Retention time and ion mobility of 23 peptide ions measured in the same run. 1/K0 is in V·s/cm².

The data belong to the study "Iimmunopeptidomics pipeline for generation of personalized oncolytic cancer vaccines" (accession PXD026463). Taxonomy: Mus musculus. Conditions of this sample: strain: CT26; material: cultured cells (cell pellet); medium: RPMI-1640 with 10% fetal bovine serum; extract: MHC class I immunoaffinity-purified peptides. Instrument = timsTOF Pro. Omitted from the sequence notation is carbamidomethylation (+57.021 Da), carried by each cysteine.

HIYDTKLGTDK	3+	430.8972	10.6	0.768
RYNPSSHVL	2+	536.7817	10.5	0.882
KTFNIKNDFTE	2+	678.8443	15.4	1.008
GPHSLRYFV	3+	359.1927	17.1	0.700
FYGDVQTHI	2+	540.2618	17.5	0.907
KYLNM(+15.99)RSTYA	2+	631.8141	9.8	0.961
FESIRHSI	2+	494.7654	10.5	0.860
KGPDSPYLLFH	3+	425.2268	19.9	0.795
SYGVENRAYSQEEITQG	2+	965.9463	15.5	1.144
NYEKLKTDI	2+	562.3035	12.4	0.934
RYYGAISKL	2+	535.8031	13.2	0.904
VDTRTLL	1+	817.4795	22.3	1.083
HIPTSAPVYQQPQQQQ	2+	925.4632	14.5	1.134
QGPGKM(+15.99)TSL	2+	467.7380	3.9	0.822
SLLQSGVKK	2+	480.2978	9.4	0.850
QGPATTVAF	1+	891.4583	19.7	1.116
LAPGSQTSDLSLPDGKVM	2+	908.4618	21.5	1.146
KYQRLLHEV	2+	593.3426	10.6	0.938
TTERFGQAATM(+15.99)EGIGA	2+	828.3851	15.3	1.068
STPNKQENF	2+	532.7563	8.5	0.849
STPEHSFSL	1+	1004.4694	15.9	1.008
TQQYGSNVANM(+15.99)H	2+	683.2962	9.9	0.983
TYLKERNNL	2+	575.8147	10.4	0.939